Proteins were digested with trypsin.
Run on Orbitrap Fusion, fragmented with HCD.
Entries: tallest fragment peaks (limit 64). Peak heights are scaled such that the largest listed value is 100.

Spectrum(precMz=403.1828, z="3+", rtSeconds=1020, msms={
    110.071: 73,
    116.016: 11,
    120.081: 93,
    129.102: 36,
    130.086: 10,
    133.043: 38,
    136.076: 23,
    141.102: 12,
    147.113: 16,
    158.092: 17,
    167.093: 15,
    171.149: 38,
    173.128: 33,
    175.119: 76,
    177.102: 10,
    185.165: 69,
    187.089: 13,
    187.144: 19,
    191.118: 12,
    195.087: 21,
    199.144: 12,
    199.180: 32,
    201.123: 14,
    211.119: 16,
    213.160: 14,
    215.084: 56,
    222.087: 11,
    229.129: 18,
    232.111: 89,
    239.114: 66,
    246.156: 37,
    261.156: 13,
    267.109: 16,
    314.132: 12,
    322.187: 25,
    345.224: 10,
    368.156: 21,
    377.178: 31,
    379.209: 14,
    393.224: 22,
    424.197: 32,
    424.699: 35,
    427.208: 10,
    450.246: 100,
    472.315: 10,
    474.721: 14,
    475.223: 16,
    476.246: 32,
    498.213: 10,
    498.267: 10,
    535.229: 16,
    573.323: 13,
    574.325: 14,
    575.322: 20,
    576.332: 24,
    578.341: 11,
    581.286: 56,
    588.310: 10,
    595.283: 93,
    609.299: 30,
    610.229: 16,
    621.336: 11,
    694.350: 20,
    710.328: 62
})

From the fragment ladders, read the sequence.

Precursor neutral mass is 1206.527 Da (m/z 403.1828, charge state 3+).

Here is the y series, read from the C-terminus and starting from water plus a proton (19.018):
y1 175.119: +156.101 = R
y2 246.156: +71.037 = A
y3 393.224: +147.068 = F
y4 450.246: +57.022 = G
y5 581.286: +131.040 = M
y6 710.328: +129.042 = E
Step from the final y ion to the whole peptide (MH+): 497.21 = unidentified residues

These steps get as far as {497.21}EMGFAR, leaving the gaps open.

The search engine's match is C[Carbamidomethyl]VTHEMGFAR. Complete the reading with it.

Gap 497.21 -> C[Carbamidomethyl]VTH (497.206)
Peptide mass: 1206.527 Da (calculated).

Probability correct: 99%
Peak annotations:
immonium H 110.071
immonium F 120.081
a1 133.043
y1-NH3 158.092
int(VT-CO) 173.128
y1 175.119
int(VT) 201.123
int(TH-CO) 211.119
y2-NH3 229.129
a2 232.111
int(TH) 239.114
y2 246.156
int(HE) 267.109
b5++ 314.132
int(THE) 368.156
y3 393.224
y7++ 424.197
y7++ isotope 424.699
y4 450.246
y8++ 474.721
y8++ isotope 475.223
b4 498.213
y5 581.286
y6 710.328